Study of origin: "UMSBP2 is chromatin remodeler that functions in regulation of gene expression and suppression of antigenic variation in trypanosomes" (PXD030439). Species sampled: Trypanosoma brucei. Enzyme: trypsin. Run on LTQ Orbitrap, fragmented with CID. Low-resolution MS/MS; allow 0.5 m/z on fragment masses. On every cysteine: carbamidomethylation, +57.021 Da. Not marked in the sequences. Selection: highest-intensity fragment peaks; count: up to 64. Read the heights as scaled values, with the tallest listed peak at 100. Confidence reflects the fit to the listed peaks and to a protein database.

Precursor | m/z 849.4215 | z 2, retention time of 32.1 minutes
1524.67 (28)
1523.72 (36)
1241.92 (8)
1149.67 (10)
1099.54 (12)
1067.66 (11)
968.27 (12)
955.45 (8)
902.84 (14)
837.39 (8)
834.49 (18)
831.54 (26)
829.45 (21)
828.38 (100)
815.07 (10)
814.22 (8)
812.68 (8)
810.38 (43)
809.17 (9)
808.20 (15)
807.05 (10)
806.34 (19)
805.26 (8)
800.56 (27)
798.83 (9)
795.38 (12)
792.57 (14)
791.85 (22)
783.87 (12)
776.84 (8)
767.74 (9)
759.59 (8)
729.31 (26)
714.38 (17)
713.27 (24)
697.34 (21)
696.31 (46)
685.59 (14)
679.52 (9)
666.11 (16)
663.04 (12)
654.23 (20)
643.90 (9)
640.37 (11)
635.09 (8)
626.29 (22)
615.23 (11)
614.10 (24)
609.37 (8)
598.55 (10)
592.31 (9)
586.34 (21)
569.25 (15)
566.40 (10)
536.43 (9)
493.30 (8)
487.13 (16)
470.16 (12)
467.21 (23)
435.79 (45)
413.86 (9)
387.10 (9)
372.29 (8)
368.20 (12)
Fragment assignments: 387.10 y3, 435.79 y7^2+, 493.30 y8^2+, 592.31 y10^2+, 666.11 y11^2+, 368.20 b3, 614.10 b5, 713.27 b6, 828.38 b7, 1523.72 b13, 626.29 y5-18, 810.38 b7-18, 487.13 a4, 586.34 a5, 615.23 b5 13C, 829.45 b7 13C, 1524.67 b13 13C
Peptide: FGYFVVDPETRPDR
Assignment confidence: 99%
Mods: none
Monoisotopic mass: 1696.8209 Da
Error: +4.4 ppm
Intensity explained: 41%
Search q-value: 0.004
Source protein: glutamine--tRNA ligase (Tb09.160.3730, Q38F32)
Position in protein: 584-597
Observed mass: 1696.828 Da